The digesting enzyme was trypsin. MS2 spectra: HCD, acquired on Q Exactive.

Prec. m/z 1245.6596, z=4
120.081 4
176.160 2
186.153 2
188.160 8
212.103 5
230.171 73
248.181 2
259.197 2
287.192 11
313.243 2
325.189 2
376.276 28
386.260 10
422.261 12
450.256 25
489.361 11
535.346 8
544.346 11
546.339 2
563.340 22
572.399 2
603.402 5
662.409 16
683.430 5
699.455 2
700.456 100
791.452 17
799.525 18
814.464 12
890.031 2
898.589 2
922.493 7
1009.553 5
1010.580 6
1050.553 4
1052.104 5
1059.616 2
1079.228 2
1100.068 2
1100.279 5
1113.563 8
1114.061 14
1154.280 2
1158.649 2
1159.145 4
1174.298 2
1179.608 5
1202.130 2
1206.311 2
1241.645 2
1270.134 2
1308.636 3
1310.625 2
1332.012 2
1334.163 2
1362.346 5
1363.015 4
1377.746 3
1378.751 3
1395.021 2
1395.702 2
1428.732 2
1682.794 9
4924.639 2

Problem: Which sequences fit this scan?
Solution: (tmt)-GYIVEMQEEGTTDWK(tmt)PVNEPDK(tmt)LLTAC(cam)EC(cam)VVPNLK(tmt)
Confidence in the match: 99%

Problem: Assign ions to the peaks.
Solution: 376.276 = y1, 489.361 = y2, 603.402 = y3, 700.456 = y4, 799.525 = y5, 898.589 = y6, 1052.104 = y14++, 1377.746 = y20++, 287.192 = b1, 450.256 = b2, 563.340 = b3, 662.409 = b4, 791.452 = b5, 922.493 = b6, 1050.553 = b7, 1308.636 = b9, 1682.794 = b13, 1113.563 = b15++, 1154.280 = b24+++, 683.430 = y4-NH3, 259.197 = a1, 422.261 = a2, 535.346 = a3, 212.103 = internal PN, 325.189 = internal PNL, 544.346 = internal WK(tmt), 230.171 = intact tag, 1114.061 = b15++ 13C

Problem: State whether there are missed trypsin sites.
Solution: It contains 1, located after K22.

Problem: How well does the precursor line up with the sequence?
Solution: That is an error of +3.0 ppm, since the calculated m/z is 1245.6558.

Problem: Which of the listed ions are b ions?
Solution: b1, b2, b3, b4, b5, b6, b7, b9, b13, b15 and b24.